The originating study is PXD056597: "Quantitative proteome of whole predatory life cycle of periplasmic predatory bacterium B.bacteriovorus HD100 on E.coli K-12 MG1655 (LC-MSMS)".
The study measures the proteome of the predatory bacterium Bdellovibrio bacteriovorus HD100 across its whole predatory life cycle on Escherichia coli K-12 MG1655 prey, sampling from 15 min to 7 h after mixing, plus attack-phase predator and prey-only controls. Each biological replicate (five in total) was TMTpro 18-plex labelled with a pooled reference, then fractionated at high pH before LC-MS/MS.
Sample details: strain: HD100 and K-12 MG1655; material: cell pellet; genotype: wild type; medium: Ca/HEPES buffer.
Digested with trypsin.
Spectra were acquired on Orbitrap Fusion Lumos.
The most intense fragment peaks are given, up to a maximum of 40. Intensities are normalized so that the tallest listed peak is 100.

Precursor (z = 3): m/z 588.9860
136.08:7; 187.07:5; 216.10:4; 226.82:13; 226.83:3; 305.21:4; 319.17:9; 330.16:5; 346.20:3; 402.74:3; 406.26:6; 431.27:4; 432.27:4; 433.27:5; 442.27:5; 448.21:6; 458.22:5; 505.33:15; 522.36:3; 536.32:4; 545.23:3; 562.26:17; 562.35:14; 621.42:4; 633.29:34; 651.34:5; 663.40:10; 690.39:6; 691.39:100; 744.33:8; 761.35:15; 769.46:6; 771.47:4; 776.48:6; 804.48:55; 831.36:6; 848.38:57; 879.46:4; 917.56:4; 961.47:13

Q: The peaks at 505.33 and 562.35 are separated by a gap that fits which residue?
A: It works out to 57.02, which fits glycine (G) (residue mass 57.02).

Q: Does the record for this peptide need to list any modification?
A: Yes, it carries a TMTpro tag on the N-terminus.

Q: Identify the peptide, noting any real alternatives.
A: (tmtpro)-TVGELLSQANEGSR
Probability correct: 99%
Alternatives: none close

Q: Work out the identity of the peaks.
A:
187.07 internal-GE
216.10 y4-NH3²⁺
305.21 intact tag
319.17 y3
406.26 b1
448.21 y4
505.33 b2
545.23 y5-NH3
562.26 y5
562.35 b3
633.29 y6
663.40 a4
691.39 b4
744.33 y7-NH3
761.35 y7
776.48 a5
804.48 b5
831.36 y8-NH3
848.38 y8
917.56 b6
961.47 y9